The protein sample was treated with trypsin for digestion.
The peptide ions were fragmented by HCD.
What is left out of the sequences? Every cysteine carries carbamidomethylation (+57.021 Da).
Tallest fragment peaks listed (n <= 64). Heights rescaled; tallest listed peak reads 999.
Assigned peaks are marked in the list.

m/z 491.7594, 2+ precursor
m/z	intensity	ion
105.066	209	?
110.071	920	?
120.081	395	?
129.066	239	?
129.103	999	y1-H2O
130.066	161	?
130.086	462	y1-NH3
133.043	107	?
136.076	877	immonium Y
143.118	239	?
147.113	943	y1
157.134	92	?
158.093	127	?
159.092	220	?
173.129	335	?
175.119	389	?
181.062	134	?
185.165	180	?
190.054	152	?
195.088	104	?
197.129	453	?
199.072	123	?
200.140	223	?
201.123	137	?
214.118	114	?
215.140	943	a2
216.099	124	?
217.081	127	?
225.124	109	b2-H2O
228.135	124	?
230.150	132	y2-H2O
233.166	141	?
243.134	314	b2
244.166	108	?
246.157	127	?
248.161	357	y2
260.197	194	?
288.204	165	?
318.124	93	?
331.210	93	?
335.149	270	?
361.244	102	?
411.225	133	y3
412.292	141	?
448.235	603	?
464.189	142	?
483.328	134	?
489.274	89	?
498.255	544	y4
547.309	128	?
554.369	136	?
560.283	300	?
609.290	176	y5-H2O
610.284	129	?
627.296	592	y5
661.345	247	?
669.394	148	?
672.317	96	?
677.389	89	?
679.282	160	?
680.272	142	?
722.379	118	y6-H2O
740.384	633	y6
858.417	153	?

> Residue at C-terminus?
Lysine, symbol K.

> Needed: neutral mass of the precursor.
Applying (m/z − 1.00728) × 2 yields 981.504 Da.

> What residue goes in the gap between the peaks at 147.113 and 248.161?
Between the peaks lies a gap of 101.048, matching threonine (T), for which the residue mass is 101.048.

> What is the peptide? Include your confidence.
EILESYTK
P(correct): 0.99

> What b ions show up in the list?
b2.

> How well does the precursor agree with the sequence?
From the calculated m/z, 491.7582, an error of +2.4 ppm follows.